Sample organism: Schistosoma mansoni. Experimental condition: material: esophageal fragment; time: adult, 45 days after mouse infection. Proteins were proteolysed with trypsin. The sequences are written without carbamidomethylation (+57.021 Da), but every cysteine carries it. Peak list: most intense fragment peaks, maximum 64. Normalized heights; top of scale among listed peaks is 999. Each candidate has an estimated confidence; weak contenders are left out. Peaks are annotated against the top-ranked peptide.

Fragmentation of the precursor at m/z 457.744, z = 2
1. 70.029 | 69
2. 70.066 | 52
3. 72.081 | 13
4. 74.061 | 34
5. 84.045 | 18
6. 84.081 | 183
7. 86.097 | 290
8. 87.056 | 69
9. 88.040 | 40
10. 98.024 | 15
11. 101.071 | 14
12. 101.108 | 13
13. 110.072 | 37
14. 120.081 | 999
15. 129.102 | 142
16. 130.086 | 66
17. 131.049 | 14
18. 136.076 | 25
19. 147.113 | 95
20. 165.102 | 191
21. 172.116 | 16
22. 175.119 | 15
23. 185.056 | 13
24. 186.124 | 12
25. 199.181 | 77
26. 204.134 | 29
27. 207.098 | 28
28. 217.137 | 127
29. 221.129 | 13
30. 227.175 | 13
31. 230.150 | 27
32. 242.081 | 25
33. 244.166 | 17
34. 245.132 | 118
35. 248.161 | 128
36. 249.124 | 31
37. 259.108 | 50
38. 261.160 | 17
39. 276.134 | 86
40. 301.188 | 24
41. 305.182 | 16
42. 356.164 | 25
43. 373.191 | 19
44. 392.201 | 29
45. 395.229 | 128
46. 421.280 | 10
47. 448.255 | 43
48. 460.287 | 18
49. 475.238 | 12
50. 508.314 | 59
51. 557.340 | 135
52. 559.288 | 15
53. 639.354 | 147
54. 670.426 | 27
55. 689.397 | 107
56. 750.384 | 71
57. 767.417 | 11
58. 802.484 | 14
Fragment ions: 74.061 [imm(T)], 84.045 [imm(Q-NH3)], 84.081 [imm(K-NH3)], 86.097 [imm(L/I)], 101.071 [imm(Q)], 101.108 [imm(K)], 120.081 [imm(F)], 129.102 [y1-H2O], 130.086 [y1-NH3], 147.113 [y1], 217.137 [int. ML-CO], 221.129 [int. FT-CO], 230.150 [y2-H2O], 245.132 [int. ML], 248.161 [y2], 249.124 [int. FT], 259.108 [b2-NH3], 261.160 [int. LF], 276.134 [b2], 373.191 [int. QML], 392.201 [int. MLF], 395.229 [y3], 508.314 [y4], 639.354 [y5], 750.384 [y6-NH3], 767.417 [y6]
ID: FQMLFTK
Estimated confidence: 99%
Alternatives: none
Modifications: none | Molecular formula: C44H67N9O10S | Calculated mass: 913.4732 Da | Share of listed intensity explained: 71% | Bonds covered: 6 of 6 | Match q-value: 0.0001 | Observed mass: 913.473 Da | Residues the ladder does not order: none